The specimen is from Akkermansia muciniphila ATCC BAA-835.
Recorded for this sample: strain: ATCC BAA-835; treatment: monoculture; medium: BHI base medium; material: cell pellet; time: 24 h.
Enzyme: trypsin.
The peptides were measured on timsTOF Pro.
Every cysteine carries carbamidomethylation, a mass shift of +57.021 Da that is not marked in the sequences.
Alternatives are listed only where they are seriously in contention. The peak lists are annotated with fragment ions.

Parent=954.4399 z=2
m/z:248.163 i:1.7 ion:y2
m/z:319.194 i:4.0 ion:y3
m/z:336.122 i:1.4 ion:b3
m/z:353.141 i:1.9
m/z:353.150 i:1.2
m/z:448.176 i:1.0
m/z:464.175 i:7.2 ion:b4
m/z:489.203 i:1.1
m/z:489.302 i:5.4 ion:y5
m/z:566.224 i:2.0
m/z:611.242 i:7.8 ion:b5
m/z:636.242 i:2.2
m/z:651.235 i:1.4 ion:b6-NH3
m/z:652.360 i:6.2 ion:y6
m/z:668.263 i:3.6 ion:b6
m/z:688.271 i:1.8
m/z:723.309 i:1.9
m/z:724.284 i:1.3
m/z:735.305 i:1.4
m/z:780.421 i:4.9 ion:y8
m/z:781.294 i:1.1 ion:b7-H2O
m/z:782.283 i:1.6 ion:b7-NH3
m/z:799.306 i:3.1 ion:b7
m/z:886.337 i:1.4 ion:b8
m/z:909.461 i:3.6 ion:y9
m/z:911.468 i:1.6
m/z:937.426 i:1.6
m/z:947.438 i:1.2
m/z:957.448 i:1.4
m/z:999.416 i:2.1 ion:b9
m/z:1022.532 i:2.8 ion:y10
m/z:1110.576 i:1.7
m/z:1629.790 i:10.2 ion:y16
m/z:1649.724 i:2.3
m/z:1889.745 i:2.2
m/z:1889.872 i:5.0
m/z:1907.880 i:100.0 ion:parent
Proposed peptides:
#1 YDGQFGMSLEGAYGIATK (99%)
Modifications: none | Formula: C85H126N20O28S | Share of listed intensity explained: 84% | Bonds covered: 13 of 17 | Protein match: Outer membrane protein beta-barrel domain-containing protein (Amuc_1687, B2UM61) | Position in protein: 48-65 | Taxon: Akkermansia muciniphila | Measured neutral mass: 1906.865 Da